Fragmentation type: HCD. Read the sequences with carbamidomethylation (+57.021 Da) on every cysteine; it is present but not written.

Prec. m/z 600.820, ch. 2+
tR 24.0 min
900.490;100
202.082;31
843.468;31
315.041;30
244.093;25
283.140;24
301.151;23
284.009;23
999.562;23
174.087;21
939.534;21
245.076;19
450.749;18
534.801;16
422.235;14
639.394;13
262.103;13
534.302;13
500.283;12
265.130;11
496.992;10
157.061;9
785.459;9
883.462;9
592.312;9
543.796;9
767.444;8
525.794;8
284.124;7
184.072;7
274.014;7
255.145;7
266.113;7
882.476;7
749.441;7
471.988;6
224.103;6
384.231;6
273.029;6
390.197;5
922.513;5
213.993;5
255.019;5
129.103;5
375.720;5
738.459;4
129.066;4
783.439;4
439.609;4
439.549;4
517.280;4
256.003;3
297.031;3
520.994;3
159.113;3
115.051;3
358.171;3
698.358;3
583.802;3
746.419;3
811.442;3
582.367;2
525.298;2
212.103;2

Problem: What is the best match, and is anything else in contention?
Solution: NSVGPSRLKQD
Certainty: almost certain, 99%

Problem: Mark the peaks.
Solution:
174.087: a2
184.072: b2-H2O
202.082: b2
244.093: y2-H2O
245.076: y2-NH3
262.103: y2
283.140: b3-H2O
284.124: b3-NH3
301.151: b3
358.171: b4
390.197: y3
422.235: y7²⁺
450.749: y8²⁺
500.283: y9²⁺
525.298: b10-H2O²⁺
534.302: b10²⁺
534.801: b10²⁺ M+1
543.796: y10²⁺
592.312: parent-NH3²⁺
698.358: b7
746.419: y6
811.442: b8
843.468: y7
882.476: y8-H2O
883.462: y8-NH3
900.490: y8
922.513: b9-NH3
939.534: b9
999.562: y9

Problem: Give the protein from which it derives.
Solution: DnaJ homolog subfamily B member 4 (DNAJB4, Q9UDY4), residues 147 to 157.

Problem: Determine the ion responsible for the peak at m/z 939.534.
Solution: The ion b9 gives the peak at m/z 939.534; it corresponds to the first 9 residues (NSVGPSRLK), charge 1+.

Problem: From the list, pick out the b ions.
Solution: b2, b3, b4, b7, b8, b9 and b10.

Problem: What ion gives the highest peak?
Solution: Identity of m/z 900.490: y8 - the last 8 residues (GPSRLKQD), charge 1+.